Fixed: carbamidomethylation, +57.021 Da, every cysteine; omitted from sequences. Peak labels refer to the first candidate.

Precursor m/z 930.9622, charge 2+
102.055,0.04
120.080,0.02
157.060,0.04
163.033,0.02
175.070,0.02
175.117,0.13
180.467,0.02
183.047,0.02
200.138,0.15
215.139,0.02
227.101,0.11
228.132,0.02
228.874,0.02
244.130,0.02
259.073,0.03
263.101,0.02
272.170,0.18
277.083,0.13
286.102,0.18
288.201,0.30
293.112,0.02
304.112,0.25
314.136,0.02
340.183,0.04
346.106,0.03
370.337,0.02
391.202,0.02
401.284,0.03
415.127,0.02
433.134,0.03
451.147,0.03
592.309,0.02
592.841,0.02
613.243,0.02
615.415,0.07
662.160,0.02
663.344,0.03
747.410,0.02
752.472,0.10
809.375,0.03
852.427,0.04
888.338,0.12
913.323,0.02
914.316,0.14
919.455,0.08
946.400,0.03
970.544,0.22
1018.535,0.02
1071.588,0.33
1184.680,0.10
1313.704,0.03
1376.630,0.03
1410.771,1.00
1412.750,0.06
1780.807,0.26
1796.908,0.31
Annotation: 102.055 [E immonium], 157.060 [b2-H2O], 175.070 [b2], 175.117 [y1], 215.139 [LT internal], 227.101 [PE internal], 259.073 [EM(ox)-H2O internal], 277.083 [EM(ox) internal], 286.102 [b3-H2O], 288.201 [y2], 304.112 [b3], 340.183 [PEL internal], 401.284 [y3], 433.134 [b4-H2O], 451.147 [b4], 592.841 [y10 2+], 613.243 [b6-CH4SO], 615.415 [y5], 752.472 [y6], 970.544 [y8], 1071.588 [y9], 1184.680 [y10], 1313.704 [y11], 1410.771 [y12]
Putative peptide: SSEM(ox)PELTSMHTLLLR
Probability correct: 0.99
PTMs: oxidation on M4
Mass error: -1.2 ppm
Source protein: Myeloperoxidase (MPO, P05164)
Protein's organism: Homo sapiens

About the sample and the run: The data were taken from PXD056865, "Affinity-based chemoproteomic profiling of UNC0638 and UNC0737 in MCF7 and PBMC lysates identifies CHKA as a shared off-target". Origin (species): Homo sapiens. The sample: strain: peripheral blood mononuclear cells; material: whole cell lysate; extract: affinity pull-down on immobilised UNC0965 (biotinylated UNC0638). The protease used was trypsin. What were the spectra measured on? Q Exactive. Fragments with a clear isotope pattern were recalculated as singly charged ions.